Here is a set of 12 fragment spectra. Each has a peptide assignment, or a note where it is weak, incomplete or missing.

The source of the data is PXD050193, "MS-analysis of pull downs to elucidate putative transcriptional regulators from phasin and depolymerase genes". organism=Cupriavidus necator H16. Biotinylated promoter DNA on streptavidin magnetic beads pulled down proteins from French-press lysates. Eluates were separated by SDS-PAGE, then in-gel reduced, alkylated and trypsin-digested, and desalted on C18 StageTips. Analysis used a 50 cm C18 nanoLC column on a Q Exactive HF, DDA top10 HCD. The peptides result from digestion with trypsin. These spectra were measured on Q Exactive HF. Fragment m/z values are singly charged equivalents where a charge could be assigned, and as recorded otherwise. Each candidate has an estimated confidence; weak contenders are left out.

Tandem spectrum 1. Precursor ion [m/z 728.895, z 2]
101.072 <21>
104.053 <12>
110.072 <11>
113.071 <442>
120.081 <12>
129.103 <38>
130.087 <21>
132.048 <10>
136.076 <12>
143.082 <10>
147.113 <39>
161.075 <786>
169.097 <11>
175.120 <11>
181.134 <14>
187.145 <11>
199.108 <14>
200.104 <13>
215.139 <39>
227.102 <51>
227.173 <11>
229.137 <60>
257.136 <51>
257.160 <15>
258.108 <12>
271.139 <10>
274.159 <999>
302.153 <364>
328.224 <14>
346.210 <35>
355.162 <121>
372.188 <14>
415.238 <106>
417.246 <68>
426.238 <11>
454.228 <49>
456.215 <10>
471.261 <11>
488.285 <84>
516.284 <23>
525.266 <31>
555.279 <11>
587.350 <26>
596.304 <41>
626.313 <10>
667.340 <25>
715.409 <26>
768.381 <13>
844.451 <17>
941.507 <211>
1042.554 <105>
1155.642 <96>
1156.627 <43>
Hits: {"[+57.0215]-MILTPEQVAAAQK": 0.70}
Peak annotations:
- 101.072: immonium Q
- 104.053: immonium M
- 129.103: y1-H2O
- 130.087: y1-NH3
- 143.082: int. AA
- 147.113: y1
- 161.075: a1
- 187.145: int. LT-CO
- 199.108: int. TP
- 200.104: int. AQ
- 215.139: int. LT
- 227.102: int. PE
- 257.160: y2-H2O
- 258.108: int. EQ
- 271.139: int. AAQ
- 274.159: a2
- 302.153: b2
- 328.224: int. ILT
- 346.210: y3
- 355.162: int. PEQ
- 415.238: b3
- 417.246: y4
- 454.228: int. PEQV
- 471.261: y9++
- 488.285: y5
- 516.284: b4
- 525.266: int. PEQVA
- 587.350: y6
- 596.304: int. PEQVAA
- 715.409: y7
- 844.451: y8
- 941.507: y9
- 1042.554: y10
- 1155.642: y11

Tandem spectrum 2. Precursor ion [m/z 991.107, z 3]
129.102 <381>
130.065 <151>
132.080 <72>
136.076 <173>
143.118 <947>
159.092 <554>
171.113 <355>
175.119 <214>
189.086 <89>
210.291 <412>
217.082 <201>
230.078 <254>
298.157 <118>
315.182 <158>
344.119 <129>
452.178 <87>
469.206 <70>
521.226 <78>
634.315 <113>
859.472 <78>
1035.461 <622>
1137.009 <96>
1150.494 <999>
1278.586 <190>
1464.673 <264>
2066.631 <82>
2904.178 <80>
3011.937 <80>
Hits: {"AVNDNWGNGTSEYVWKN[+0.9840]GTNELC[+57.0215]WR": 0.90}
Peak annotations:
- 136.076: immonium Y
- 143.118: a2
- 159.092: immonium W
- 171.113: b2
- 175.119: y1
- 189.086: int. TS
- 217.082: int. SE
- 230.078: int. ND
- 315.182: int. WK
- 344.119: int. NDN
- 521.226: y3
- 634.315: y4
- 1035.461: y8
- 1150.494: y9
- 1278.586: y10
- 1464.673: y11

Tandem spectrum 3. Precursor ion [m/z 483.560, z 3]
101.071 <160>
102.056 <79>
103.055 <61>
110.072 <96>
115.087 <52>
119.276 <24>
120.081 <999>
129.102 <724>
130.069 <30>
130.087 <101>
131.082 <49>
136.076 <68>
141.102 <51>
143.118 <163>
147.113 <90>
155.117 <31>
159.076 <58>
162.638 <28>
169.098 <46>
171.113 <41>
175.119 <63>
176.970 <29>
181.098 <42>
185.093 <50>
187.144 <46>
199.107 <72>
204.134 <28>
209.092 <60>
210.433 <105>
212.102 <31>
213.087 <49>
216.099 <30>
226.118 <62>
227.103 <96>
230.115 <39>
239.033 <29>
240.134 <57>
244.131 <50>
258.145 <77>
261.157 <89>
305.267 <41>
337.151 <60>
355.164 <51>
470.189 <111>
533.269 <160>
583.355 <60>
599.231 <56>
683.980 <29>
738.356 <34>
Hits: {"[+26.0157]-EAQDEFAVGSQNK": 0.85}
Peak annotations:
- 101.071: immonium Q
- 102.056: immonium E
- 120.081: immonium F
- 129.102: y1-H2O
- 130.087: y1-NH3
- 131.082: y2++
- 143.118: int. AV-CO
- 147.113: y1
- 171.113: int. AV
- 199.107: a2
- 209.092: b2-H2O
- 216.099: int. SQ
- 227.103: b2
- 230.115: y4-NH3++
- 244.131: y2-NH3
- 261.157: y2
- 337.151: b3-H2O
- 355.164: b3
- 470.189: b4
- 533.269: y5
- 599.231: b5

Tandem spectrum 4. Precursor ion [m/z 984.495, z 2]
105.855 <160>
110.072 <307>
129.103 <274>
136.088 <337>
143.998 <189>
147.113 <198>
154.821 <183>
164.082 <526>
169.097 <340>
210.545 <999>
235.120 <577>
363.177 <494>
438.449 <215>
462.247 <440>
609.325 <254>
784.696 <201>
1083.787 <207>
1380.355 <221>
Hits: {"[+26.0157]-HAQVFSTADDNQPAVTIK": 0.40}
Peak annotations:
- 110.072: immonium H
- 129.103: y1-H2O
- 136.088: a1
- 147.113: y1
- 164.082: b1
- 169.097: int. PA
- 235.120: b2
- 363.177: b3
- 462.247: b4

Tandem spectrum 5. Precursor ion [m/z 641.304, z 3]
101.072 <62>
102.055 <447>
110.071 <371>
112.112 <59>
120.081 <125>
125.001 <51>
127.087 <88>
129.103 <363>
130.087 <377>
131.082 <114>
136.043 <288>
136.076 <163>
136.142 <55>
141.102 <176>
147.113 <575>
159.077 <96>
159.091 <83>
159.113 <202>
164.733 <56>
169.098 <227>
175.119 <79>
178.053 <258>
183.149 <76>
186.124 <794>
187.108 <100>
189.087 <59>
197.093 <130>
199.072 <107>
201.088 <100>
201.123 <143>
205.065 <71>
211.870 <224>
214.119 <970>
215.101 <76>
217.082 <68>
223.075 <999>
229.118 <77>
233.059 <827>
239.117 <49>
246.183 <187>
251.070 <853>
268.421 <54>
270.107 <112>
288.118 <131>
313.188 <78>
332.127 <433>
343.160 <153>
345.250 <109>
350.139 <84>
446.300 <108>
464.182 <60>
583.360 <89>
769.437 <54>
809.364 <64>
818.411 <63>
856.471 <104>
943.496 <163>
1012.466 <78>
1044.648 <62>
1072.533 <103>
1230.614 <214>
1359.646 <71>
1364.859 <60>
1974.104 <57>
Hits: {"M[+31.9898]SVNVESAESSWHTVVK": 0.85}
Peak annotations:
- 102.055: immonium E
- 110.071: immonium H
- 129.103: y1-H2O
- 130.087: y1-NH3
- 131.082: int. SA-CO
- 136.043: a1
- 147.113: y1
- 159.077: int. SA
- 159.091: immonium W
- 159.113: int. SV-CO
- 169.098: int. SV-H2O
- 186.124: int. VN-CO
- 187.108: int. SV
- 189.087: int. ES-CO
- 199.072: int. ES-H2O
- 201.088: int. AE
- 201.123: int. TV
- 214.119: int. VN
- 217.082: int. ES
- 223.075: a2
- 229.118: int. VE
- 233.059: b2-H2O
- 246.183: y2
- 251.070: b2
- 270.107: int. ESA-H2O
- 288.118: int. ESA
- 313.188: int. VNV
- 332.127: b3-H2O
- 343.160: int. NVE
- 345.250: y3
- 350.139: b3
- 446.300: y4
- 464.182: b4
- 583.360: y5
- 769.437: y6
- 856.471: y7
- 943.496: y8
- 1072.533: y9
- 1230.614: y11
- 1359.646: y12

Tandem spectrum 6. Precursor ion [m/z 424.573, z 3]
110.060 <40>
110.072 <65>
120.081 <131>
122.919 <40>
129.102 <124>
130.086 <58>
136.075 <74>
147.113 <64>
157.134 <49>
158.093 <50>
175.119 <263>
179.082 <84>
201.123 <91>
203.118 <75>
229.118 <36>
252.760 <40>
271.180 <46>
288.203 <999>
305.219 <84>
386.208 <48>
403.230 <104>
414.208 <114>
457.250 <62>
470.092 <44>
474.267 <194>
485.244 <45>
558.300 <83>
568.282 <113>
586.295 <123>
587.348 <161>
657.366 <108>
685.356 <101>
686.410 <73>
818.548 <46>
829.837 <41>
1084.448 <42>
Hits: {"REQATVIADIR": 0.99}
Peak annotations:
- 158.093: y1-NH3
- 175.119: y1
- 201.123: int. TV
- 229.118: int. DI
- 271.180: y2-NH3
- 288.203: y2
- 386.208: a3
- 403.230: y3
- 414.208: b3
- 457.250: a4
- 474.267: y4
- 485.244: b4
- 558.300: y10++
- 568.282: b5-H2O
- 586.295: b5
- 587.348: y5
- 657.366: a6
- 685.356: b6
- 686.410: y6

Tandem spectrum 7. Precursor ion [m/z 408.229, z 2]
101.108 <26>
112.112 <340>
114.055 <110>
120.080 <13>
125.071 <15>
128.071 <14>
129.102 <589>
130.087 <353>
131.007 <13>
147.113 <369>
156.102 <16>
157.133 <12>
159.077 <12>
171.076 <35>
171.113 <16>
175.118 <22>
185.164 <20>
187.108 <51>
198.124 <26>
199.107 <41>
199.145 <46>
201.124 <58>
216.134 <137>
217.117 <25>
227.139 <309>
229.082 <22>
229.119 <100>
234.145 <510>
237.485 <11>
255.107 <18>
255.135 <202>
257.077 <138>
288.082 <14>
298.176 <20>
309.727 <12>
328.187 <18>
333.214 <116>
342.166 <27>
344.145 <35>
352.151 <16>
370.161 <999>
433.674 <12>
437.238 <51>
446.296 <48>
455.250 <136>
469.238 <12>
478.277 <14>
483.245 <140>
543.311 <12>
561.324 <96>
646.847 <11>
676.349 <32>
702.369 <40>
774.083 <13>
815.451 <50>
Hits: {"[+26.0157]-LDDLVSK": 0.90}
Peak annotations:
- 101.108: immonium K
- 112.112: a1
- 129.102: y1-H2O
- 130.087: y1-NH3
- 147.113: y1
- 187.108: int. VS
- 201.124: int. DL-CO
- 216.134: y2-H2O
- 217.117: y2-NH3
- 227.139: a2
- 229.119: int. DL
- 234.145: y2
- 255.135: b2
- 328.187: int. DLV
- 333.214: y3
- 342.166: a3
- 344.145: int. DDL
- 352.151: b3-H2O
- 370.161: b3
- 446.296: y4
- 455.250: a4
- 483.245: b4
- 543.311: y5-H2O
- 561.324: y5
- 676.349: y6
- 815.451: precursor

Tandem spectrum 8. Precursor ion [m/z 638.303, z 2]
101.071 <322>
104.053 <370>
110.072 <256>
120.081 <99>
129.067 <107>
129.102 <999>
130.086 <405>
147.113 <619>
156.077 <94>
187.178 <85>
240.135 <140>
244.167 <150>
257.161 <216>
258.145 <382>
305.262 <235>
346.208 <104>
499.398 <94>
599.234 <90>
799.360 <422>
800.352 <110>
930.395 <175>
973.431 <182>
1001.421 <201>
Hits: {"[+42.0106]-DRELQDMAQK": 0.25}
Peak annotations:
- 101.071: immonium Q
- 104.053: immonium M
- 129.102: y1-H2O
- 130.086: y1-NH3
- 147.113: y1
- 257.161: y2-H2O
- 258.145: y2-NH3
- 346.208: y3
- 799.360: b6
- 930.395: b7
- 1001.421: b8

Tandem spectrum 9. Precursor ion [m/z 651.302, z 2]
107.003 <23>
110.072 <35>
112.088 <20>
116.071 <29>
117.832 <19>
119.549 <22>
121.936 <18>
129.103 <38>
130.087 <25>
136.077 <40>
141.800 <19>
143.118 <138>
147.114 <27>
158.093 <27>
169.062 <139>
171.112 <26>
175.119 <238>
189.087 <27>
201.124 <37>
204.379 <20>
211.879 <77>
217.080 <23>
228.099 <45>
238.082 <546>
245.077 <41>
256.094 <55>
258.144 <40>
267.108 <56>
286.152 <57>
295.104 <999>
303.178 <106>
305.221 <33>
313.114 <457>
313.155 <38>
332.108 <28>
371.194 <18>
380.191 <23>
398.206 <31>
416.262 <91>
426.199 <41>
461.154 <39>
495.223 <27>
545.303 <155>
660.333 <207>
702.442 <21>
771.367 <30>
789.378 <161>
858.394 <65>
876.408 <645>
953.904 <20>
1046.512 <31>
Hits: {"AN[-17.0265]SGLSEDEIQR": 0.75}
Peak annotations:
- 112.088: immonium R-NH3
- 143.118: int. GL-CO
- 158.093: y1-NH3
- 169.062: b2
- 171.112: int. GL
- 175.119: y1
- 201.124: int. LS
- 228.099: a3
- 238.082: b3-H2O
- 245.077: int. ED
- 256.094: b3
- 258.144: int. SGL
- 286.152: y2-NH3
- 295.104: b4-H2O
- 303.178: y2
- 313.114: b4
- 332.108: int. SED
- 371.194: int. EIQ
- 398.206: a5
- 416.262: y3
- 426.199: b5
- 461.154: int. SEDE
- 495.223: b6-H2O
- 545.303: y4
- 660.333: y5
- 771.367: y6-H2O
- 789.378: y6
- 858.394: y7-H2O
- 876.408: y7
- 1046.512: y9

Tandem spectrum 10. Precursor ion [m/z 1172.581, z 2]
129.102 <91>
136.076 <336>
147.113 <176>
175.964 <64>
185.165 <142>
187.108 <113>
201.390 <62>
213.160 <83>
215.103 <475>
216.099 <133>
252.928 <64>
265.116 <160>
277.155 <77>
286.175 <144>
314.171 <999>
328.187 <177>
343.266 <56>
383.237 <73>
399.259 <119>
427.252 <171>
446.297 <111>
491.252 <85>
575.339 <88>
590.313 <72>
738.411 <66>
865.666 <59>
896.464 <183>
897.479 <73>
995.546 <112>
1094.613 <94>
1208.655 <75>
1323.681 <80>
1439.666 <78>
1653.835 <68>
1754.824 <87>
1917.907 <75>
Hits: {"VDVIYTNTDN[+0.9840]NVVSAYESLVK": 0.85, "VDVIYTNTDNN[+0.9840]VVSAYESLVK": 0.10}
Positional isomers that this scan does not fully resolve.
Peak annotations, assuming the first:
- 129.102: y1-H2O
- 136.076: immonium Y
- 147.113: y1
- 185.165: int. VI-CO
- 187.108: a2
- 213.160: int. VI
- 215.103: b2
- 216.099: int. TN
- 265.116: int. YT
- 277.155: int. IY
- 286.175: a3
- 314.171: b3
- 328.187: int. DVI
- 399.259: a4
- 427.252: b4
- 446.297: y4
- 491.252: int. DVIY
- 575.339: y5
- 590.313: b5
- 738.411: y6
- 896.464: y8
- 995.546: y9
- 1094.613: y10
- 1208.655: y11
- 1323.681: y12
- 1754.824: y16
- 1917.907: y17

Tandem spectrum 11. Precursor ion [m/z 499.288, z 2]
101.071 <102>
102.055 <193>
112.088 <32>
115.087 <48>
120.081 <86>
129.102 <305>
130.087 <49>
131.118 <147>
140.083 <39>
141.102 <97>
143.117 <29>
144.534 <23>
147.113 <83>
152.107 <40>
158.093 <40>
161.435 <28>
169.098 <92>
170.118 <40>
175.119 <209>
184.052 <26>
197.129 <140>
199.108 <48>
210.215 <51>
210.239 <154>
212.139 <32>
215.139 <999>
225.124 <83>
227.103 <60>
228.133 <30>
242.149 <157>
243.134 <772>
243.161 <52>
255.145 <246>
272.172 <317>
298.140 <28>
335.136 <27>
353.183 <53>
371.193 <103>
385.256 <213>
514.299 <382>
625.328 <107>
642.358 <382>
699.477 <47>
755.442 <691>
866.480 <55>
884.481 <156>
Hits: {"LELQQ[+0.9840]LPR": 0.99}
Peak annotations:
- 101.071: immonium Q
- 102.055: immonium E
- 112.088: immonium R-NH3
- 158.093: y1-NH3
- 175.119: y1
- 215.139: a2
- 225.124: b2-H2O
- 242.149: int. LQ
- 243.134: b2
- 255.145: y2-NH3
- 272.172: y2
- 353.183: int. ELQ-H2O
- 371.193: int. ELQ
- 385.256: y3
- 514.299: y4
- 625.328: y5-NH3
- 642.358: y5
- 755.442: y6
- 866.480: y7-H2O
- 884.481: y7

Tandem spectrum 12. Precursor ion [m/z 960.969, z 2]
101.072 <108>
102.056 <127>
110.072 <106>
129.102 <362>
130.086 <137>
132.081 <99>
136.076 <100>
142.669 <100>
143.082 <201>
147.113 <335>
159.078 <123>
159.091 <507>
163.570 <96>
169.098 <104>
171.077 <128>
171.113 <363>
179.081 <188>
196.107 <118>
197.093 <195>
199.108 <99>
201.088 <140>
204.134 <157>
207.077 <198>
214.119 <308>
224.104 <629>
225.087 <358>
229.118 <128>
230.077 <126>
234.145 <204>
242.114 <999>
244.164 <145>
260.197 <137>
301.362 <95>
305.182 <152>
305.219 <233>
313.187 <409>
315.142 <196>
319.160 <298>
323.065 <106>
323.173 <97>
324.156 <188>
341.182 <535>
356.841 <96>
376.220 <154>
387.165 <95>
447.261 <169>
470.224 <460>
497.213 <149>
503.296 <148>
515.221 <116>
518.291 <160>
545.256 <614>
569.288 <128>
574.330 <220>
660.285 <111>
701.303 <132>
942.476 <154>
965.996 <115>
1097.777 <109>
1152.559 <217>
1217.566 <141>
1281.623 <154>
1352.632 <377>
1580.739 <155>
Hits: {"[+42.0106]-QAVEVAENSFNTAAAAASK": 0.85}
Peak annotations:
- 101.072: immonium Q
- 102.056: immonium E
- 129.102: y1-H2O
- 130.086: y1-NH3
- 143.082: a1
- 147.113: y1
- 159.078: int. AS
- 171.077: b1
- 171.113: int. AV
- 201.088: int. AE
- 214.119: a2
- 224.104: b2-H2O
- 225.087: b2-NH3
- 229.118: int. VE
- 234.145: y2
- 242.114: b2
- 305.182: y3
- 313.187: a3
- 323.173: b3-H2O
- 324.156: b3-NH3
- 341.182: b3
- 376.220: y4
- 447.261: y5
- 470.224: b4
- 518.291: y6
- 569.288: b5
- 1152.559: y12
- 1281.623: y13
- 1352.632: y14
- 1580.739: y16